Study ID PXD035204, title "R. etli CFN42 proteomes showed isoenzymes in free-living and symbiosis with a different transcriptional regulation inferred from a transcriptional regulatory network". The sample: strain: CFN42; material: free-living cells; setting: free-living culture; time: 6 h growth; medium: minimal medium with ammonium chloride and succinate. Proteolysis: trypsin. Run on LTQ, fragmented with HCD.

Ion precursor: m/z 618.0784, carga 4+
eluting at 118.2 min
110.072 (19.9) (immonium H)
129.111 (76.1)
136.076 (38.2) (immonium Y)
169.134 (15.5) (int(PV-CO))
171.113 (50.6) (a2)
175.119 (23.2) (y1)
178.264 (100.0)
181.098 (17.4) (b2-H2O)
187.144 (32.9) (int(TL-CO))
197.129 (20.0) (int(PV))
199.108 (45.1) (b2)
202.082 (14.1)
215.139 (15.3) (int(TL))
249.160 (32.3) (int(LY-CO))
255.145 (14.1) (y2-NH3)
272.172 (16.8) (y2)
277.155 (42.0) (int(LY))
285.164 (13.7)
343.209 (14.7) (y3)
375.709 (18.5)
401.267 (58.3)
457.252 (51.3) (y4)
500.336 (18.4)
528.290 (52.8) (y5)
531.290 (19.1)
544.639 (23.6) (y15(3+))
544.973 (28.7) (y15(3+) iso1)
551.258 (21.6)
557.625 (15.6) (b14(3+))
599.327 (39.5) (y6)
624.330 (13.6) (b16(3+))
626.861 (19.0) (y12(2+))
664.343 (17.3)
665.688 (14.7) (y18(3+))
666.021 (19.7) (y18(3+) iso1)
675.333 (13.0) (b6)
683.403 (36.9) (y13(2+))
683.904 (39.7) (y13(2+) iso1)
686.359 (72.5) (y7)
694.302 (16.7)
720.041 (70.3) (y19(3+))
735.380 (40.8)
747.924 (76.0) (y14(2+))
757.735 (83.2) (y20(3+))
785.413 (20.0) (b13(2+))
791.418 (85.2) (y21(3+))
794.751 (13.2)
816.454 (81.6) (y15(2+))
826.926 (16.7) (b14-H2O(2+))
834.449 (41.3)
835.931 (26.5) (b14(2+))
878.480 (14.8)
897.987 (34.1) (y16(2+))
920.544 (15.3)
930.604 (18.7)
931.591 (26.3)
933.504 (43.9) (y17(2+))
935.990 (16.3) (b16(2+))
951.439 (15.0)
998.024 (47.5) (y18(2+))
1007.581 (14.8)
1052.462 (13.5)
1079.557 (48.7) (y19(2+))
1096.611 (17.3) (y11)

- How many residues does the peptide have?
  The peptide is 22 residues long.

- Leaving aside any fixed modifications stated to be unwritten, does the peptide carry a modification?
  No, there is none to report.

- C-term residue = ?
  Arginine, R.

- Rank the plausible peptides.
  PTLYEAYHEIRPVTISAANAPR
Probability correct: 99%
Other possibilities: none close

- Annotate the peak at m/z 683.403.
  m/z: 683.403 | Ion: y13(2+) | Description: the last 13 residues (IRPVTISAANAPR), charge 2+

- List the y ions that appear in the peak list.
  y1, y2, y3, y4, y5, y6, y7, y11, y12, y13, y14, y15, y16, y17, y18, y19, y20 and y21.

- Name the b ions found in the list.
  b2, b6, b13, b14 and b16.

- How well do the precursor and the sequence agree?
  Calculated m/z 618.0776 implies an error of +1.3 ppm.